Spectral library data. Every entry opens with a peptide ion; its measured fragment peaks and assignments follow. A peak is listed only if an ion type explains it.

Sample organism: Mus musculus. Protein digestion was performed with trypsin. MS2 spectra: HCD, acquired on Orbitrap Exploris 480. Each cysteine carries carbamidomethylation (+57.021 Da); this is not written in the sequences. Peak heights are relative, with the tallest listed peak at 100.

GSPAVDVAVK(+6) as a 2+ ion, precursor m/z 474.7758
135.1235, 58% <y1-18>
153.1329, 47% <y1>
402.7496, 100% <y8^2+>
537.3321, 27% <y5>
636.4031, 68% <y6>
707.4406, 100% <y7>
804.4970, 35% <y8>
Est. probability: 99%

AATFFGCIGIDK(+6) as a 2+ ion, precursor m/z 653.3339
115.0870, 18% <a2>
120.0810, 100% <imm F>
135.1224, 10% <y1-18>
143.0821, 18% <b2>
226.1187, 20% <b3-18>
244.1291, 19% <b3>
268.1602, 19% <y2>
438.2665, 24% <y4>
551.3531, 12% <y5>
768.4039, 56% <y7>
915.4725, 69% <y8>
1062.5431, 22% <y9>
1163.5913, 9% <y10>
Est. probability: 99%

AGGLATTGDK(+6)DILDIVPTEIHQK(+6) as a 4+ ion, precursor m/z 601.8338
110.0718, 9% <imm H>
129.0659, 13% <b2>
186.0877, 12% <b3>
201.1131, 6% <y3-17^2+>
271.1767, 17% <a4>
299.1713, 9% <b4>
418.2509, 14% <y3>
429.7431, 33% <y7^2+>
578.2936, 9% <internal PTEIH>
660.3799, 8% <y5>
667.8486, 7% <b14^2+>
706.3529, 12% <internal PTEIHQ>
761.4264, 17% <y6>
840.4678, 9% <y7-18>
858.4796, 100% <y7>
957.5505, 7% <y8>
993.4923, 9% <b11>
1106.5804, 6% <b12>
1334.6920, 16% <b14>
Est. probability: 99%

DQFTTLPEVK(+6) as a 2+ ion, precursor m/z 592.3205
120.0809, 25% <imm F>
135.1228, 7% <y1-18>
136.1068, 5% <y1-17>
153.1330, 13% <y1>
216.0979, 8% <a2>
221.1283, 3% <internal FT-28>
226.0823, 12% <b2-18>
227.0664, 23% <b2-17>
227.1027, 14% <internal PE>
244.0928, 80% <b2>
249.1233, 5% <internal FT>
252.2013, 26% <y2>
326.1711, 18% <internal PEV>
391.1606, 6% <b3>
478.2970, 100% <y4>
692.4299, 26% <y6>
793.4776, 44% <y7>
922.5287, 6% <y8-18>
940.5460, 45% <y8>
Est. probability: 99%

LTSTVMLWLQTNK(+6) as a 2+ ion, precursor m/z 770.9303
135.1228, 41% <y1-18>
153.1331, 25% <y1>
187.1443, 52% <a2>
215.1392, 58% <b2>
368.2260, 38% <y3>
385.2080, 26% <b4-18>
479.2585, 28% <y4-17>
496.2828, 39% <y4>
609.3702, 53% <y5>
795.4495, 86% <y6>
908.5331, 60% <y7>
1039.5739, 100% <y8>
1138.6373, 32% <y9>
1326.7097, 40% <y11>
Est. probability: 99%